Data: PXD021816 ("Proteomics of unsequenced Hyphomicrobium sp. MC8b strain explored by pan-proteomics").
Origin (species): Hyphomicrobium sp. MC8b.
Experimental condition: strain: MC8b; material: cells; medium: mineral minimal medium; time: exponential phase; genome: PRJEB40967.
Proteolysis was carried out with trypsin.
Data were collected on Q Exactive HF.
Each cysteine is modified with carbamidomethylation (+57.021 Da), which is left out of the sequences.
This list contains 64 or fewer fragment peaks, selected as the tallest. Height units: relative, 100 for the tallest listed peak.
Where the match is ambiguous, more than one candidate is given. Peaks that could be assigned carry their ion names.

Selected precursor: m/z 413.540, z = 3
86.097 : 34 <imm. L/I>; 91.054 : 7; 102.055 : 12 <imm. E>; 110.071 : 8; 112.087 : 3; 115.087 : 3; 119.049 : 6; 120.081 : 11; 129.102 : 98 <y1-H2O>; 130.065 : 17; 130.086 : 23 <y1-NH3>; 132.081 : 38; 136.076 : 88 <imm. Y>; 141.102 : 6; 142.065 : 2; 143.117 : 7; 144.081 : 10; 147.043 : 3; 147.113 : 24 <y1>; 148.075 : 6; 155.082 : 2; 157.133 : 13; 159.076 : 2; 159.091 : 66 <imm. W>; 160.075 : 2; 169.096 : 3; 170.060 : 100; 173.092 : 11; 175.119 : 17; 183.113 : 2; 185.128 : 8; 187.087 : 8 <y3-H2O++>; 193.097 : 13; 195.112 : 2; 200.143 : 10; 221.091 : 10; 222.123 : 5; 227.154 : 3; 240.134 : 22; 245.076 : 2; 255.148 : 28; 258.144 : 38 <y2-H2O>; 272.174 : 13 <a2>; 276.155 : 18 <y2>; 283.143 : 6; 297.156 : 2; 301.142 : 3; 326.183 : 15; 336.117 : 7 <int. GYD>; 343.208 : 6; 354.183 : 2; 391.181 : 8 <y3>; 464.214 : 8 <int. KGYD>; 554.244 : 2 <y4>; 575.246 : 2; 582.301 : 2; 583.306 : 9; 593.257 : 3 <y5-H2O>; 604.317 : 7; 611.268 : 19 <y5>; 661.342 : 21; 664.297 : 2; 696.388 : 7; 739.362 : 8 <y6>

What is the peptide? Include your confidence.
WLAEKGYDEK
Confidence: secure

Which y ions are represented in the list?
y1, y2, y3, y4, y5 and y6.

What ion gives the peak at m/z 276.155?
The ion at m/z 276.155 is y2, corresponding to the last 2 residues (EK), charge 1+.

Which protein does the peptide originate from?
ATP-dependent Clp protease ATP-binding subunit ClpA (SAMN04488557_0959, A0A1I7N0T6, Hyphomicrobium facile), residues 696 to 705; number of other genes with the same peptide: 1.

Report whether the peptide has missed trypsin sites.
The missed-cleavage count is 1, with no cut after K5.